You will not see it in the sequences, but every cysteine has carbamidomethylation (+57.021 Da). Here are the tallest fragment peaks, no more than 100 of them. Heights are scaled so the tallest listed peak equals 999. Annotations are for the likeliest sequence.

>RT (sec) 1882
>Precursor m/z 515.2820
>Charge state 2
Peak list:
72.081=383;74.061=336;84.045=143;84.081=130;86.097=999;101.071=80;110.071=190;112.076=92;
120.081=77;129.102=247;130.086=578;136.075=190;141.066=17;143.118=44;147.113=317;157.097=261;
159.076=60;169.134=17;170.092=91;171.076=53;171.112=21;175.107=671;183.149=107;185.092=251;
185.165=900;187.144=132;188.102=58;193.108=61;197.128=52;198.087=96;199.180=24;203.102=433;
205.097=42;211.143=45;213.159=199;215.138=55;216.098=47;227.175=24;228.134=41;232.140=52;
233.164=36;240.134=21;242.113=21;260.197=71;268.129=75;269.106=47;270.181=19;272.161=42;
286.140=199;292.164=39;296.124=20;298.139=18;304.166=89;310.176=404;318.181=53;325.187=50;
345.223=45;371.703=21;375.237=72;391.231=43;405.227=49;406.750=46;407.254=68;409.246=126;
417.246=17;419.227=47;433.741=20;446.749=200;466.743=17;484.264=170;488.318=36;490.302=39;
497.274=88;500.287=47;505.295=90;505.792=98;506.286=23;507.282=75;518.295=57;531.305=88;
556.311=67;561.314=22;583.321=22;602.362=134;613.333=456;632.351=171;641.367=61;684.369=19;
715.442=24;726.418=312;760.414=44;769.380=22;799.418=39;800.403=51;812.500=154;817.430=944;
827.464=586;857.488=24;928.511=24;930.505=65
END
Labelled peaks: [(147.113, "y1 +K"), (310.176, "y2 +Y"), (409.246, "y3 +V"), (556.311, "y4 +F"), (613.333, "y5 +G"), (726.418, "y6 +L"), (827.464, "y7 +T"), (928.511, "y8 +T"), (203.102, "b2 +TT"), (129.102, "y1-H2O"), (130.086, "y1-NH3"), (292.164, "y2-H2O"), (391.231, "y3-H2O"), (405.227, "y7-H2O^2"), (185.092, "b2-H2O"), (286.140, "b3-H2O"), (74.061, "a1"), (175.107, "a2"), (143.118, "LG-CO internal"), (171.112, "LG internal"), (187.144, "TL-CO internal"), (197.128, "TL-H2O internal"), (205.097, "GF internal"), (215.138, "TL internal"), (272.161, "TLG internal"), (304.166, "GFV internal"), (318.181, "LGF internal"), (417.246, "LGFV internal"), (419.227, "TLGF internal"), (72.081, "V immonium"), (84.081, "K-NH3 immonium"), (86.097, "L/I immonium"), (120.081, "F immonium"), (136.075, "Y immonium")]
Candidate peptides:
#1 TTTLGFVYK	almost certain, 99%
Formula: C49H76N10O14
Calculated monoisotopic mass: 1028.5542 Da
Mass error: -4.7 ppm
Bond coverage: 8 of 8
From protein: Proteasome subunit beta (NEZAVI_LOCUS12587, A0A9P0HME9)
Observed mass: 1028.549 Da

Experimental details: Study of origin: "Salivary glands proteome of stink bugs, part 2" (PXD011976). The sample is from Nezara viridula. Recorded for this sample: material: salivary glands; sex and stage: mature female; extract: soluble protein extract, trypsin digest. Digestion protease: trypsin. Acquisition instrument: Q Exactive Plus.